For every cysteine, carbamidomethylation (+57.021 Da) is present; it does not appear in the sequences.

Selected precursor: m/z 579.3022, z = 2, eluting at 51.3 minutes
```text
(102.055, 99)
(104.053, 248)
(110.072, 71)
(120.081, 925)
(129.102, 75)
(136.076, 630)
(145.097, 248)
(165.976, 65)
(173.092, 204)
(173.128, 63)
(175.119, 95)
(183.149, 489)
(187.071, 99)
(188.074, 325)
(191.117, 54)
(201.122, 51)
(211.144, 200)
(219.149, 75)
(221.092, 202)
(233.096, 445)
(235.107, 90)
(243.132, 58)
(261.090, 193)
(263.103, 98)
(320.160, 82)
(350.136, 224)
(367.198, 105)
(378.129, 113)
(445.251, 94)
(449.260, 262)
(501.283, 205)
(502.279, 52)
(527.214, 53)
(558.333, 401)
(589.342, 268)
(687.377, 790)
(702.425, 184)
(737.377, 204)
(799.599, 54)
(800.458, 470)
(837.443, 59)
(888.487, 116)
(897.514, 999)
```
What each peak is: 175.119 (y1), 445.251 (y4), 558.333 (y5), 687.377 (y6), 800.458 (y7), 897.514 (y8), 449.260 (y8(2+)), 261.090 (b2), 233.096 (a2), 183.149 (internal-PL-CO), 211.144 (internal-PL), 243.132 (internal-LE), 102.055 (imm. E), 104.053 (imm. M)
Matches:
- MEPLELNGVR (99%)
PTMs: none | Chemical formula: C49H84N14O16S | Calculated monoisotopic mass: 1156.5910 Da | Precursor mass error: -1.0 ppm | Matched intensity: 49% | Cleavages seen: 6 of 9 | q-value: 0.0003

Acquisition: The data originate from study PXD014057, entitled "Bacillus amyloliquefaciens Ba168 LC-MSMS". Sample source (organism): Bacillus amyloliquefaciens. Recorded for this sample: strain: Ba168 (CGMCC 6462); material: culture supernatant proteins; medium: inorganic nitrogen medium (glucose, ammonium sulfate); time: 72 h; extract: ammonium sulfate precipitate, tryptic digest. Protein cleavage by trypsin. The instrument was Q Exactive.